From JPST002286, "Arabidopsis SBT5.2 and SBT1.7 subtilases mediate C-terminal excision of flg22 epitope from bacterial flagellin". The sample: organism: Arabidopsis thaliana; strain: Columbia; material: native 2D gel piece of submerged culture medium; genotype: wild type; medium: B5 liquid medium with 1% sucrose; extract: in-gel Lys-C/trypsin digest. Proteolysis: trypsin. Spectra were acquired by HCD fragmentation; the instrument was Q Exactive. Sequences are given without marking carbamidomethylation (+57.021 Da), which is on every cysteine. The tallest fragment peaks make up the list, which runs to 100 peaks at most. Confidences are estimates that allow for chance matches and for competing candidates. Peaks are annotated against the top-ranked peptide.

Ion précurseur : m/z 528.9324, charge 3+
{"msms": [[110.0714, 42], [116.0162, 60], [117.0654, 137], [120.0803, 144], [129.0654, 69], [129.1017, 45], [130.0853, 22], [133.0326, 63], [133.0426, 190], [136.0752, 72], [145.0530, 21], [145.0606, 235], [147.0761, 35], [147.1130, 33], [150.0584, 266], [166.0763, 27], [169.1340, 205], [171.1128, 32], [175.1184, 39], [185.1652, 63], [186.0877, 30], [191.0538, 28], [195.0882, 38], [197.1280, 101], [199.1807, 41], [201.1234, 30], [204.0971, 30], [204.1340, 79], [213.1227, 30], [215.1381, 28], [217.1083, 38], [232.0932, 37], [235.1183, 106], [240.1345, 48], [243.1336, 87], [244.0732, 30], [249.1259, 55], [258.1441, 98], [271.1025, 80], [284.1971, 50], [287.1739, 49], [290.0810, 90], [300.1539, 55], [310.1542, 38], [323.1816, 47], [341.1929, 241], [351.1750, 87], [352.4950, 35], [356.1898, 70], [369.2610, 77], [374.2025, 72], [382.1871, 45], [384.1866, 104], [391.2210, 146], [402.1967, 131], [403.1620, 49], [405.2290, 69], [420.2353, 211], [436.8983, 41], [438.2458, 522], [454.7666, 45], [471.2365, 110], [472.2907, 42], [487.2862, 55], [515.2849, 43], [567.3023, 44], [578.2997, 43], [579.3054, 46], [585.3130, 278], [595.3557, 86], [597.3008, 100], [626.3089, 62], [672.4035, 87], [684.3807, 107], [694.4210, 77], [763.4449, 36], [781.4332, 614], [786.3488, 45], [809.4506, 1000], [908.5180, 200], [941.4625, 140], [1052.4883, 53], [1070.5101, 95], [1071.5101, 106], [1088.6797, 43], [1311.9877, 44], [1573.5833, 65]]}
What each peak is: 147.1130 is y1, 204.1340 is y2, 341.1929 is y3, 438.2458 is y4, 585.3130 is y5, 684.3807 is y6, 781.4332 is y7, 391.2210 is y7^2, 941.4625 is y8, 471.2365 is y8^2, 1070.5101 is y9, 145.0606 is b2, 232.0932 is b3, 402.1967 is b5, 515.2849 is b6, 129.1017 is y1-H2O, 130.0853 is y1-NH3, 323.1816 is y3-H2O, 420.2353 is y4-H2O, 1052.4883 is y9-H2O, 271.1025 is b4-H2O, 384.1866 is b5-H2O, 626.3089 is b7-H2O, 786.3488 is b8-H2O, 117.0654 is a2, 204.0971 is a3, 374.2025 is a5, 487.2862 is a6, 169.1340 is int PV-CO, 171.1128 is int GL, 195.0882 is int HG, 197.1280 is int PV, 215.1381 is int IE-CO, 235.1183 is int PH, 240.1345 is int SGL-H2O, 243.1336 is int IE, 258.1441 is int SGL, 284.1971 is int GLI, 290.0810 is int EC, 382.1871 is int FPH, 403.1620 is int IEC, 110.0714 is immonium H, 120.0803 is immonium F, 133.0426 is immonium C(cam), 1071.5101 is y9 iso1
Interpretation: SGSGLIECPVFPHGK
P(correct): 99%
Other contenders: none found
Mods: only the fixed ones | Theoretical neutral mass: 1583.7766 Da | Error: -0.8 ppm | Bonds covered: 12 of 14 | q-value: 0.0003